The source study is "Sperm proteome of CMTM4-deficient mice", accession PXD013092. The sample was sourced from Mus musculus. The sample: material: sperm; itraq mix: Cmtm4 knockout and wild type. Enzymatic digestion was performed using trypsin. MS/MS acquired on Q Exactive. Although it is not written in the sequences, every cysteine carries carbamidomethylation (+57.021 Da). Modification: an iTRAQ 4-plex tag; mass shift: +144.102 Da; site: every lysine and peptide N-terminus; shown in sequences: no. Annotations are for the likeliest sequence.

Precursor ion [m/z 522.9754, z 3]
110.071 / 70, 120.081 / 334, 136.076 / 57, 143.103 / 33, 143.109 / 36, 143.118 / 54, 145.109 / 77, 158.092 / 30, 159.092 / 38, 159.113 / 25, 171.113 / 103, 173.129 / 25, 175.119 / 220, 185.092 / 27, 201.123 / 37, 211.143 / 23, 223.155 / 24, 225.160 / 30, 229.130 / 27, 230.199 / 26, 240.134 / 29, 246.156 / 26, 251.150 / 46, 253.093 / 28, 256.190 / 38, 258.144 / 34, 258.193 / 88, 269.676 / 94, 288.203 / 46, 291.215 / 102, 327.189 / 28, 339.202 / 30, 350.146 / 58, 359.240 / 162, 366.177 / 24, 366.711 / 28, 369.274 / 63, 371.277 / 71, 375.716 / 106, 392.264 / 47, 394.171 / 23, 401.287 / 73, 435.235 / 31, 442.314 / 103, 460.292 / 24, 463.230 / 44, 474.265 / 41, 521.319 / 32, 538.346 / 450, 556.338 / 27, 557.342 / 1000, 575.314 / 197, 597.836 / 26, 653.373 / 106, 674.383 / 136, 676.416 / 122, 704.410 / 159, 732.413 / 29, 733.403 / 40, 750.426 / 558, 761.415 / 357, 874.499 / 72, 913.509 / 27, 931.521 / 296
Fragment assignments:
| m/z | ion |
|---|---|
| 175.119 | y1 +R |
| 288.203 | y2 +L |
| 401.287 | y3 +L |
| 538.346 | y4 +H |
| 269.676 | y4²⁺ |
| 653.373 | y5 +D |
| 327.189 | y5²⁺ |
| 750.426 | y6 +P |
| 375.716 | y6²⁺ |
| 258.193 | b1 +L |
| 371.277 | b2 +L |
| 442.314 | b3 +A |
| 557.342 | b4 +D |
| 704.410 | b5 +F |
| 158.092 | y1-NH3 |
| 521.319 | y4-NH3 |
| 732.413 | y6-H2O |
| 733.403 | y6-NH3 |
| 366.711 | y6-H2O²⁺ |
| 230.199 | a1 |
| 676.416 | a5 |
| 211.143 | internal IP |
| 223.155 | internal HL-CO |
| 251.150 | internal HL |
| 253.093 | internal DH |
| 350.146 | internal PDH |
| 366.177 | internal DHL |
| 463.230 | internal IPDH |
| 110.071 | imm(H) |
| 120.081 | imm(F) |
| 145.109 | tag ion |
Likeliest peptide: LLADFIPDHLLR 0.99
Mods: only the fixed ones | Chemical formula: C71[13C]3H119N18[15N]O18 | Theoretical neutral mass: 1565.9051 Da | Precursor error: -0.5 ppm | Explained intensity: 64% | Bonds covered: 11 of 11 | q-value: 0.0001 | Protein's organism: Mus musculus | Precursor neutral mass: 1565.904 Da | Peptide ends: one end was not made by the enzyme | Order not fixed by the main ion series: none